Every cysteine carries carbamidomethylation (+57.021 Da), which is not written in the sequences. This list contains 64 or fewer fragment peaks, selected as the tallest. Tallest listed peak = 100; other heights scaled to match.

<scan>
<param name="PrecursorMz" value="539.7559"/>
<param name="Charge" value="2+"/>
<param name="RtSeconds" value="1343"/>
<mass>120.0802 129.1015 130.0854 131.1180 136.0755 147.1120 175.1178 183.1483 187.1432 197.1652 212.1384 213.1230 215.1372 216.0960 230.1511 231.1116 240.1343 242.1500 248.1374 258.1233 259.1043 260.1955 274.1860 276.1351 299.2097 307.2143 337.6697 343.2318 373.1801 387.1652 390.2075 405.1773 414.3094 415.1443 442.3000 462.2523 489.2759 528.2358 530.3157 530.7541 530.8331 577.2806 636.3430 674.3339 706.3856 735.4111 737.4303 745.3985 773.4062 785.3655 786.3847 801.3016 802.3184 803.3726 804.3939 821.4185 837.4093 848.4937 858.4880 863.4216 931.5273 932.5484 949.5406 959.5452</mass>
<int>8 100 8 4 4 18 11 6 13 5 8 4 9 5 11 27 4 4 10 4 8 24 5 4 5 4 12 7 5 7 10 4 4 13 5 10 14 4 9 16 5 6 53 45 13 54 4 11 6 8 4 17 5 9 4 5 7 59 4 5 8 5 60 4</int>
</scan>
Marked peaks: 147.1120 y1, 260.1955 y2, 462.2523 y4, 577.2806 y5, 674.3339 y6, 337.6697 y6++, 803.3726 y7, 276.1351 b2, 405.1773 b3, 129.1015 y1-H2O, 130.0854 y1-NH3, 785.3655 y7-H2O, 258.1233 b2-H2O, 259.1043 b2-NH3, 387.1652 b3-H2O, 801.3016 b7-H2O, 248.1374 a2, 530.7541 precursor-H2O++, 415.1443 internal PDSD, 120.0802 imm F
Likeliest peptide: QFEPDSDIK
Probability: 0.99
Modified residues: none
Molecular formula: C47H71N11O18
Mass error: -0.6 ppm
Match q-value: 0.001
Protein: Translation initiation factor eIF2B subunit gamma (eif-2Bgamma, P80361)
Position in protein: 239-247
Species: Caenorhabditis elegans
Precursor neutral mass: 1077.497 Da
Order not fixed by the main ion series: Q1-F2, S6-D7

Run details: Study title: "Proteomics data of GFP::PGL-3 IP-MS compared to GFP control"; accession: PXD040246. Organism of origin: Caenorhabditis elegans. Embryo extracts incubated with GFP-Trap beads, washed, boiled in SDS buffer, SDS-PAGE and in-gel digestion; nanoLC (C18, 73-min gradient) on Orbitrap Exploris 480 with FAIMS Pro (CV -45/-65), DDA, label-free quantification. Recorded for this sample: material: embryos; treatment: heat stress (26 °C); extract: GFP-Trap immunoprecipitation. The peptides result from digestion with trypsin. Instrument = Orbitrap Exploris 480; fragmentation = HCD.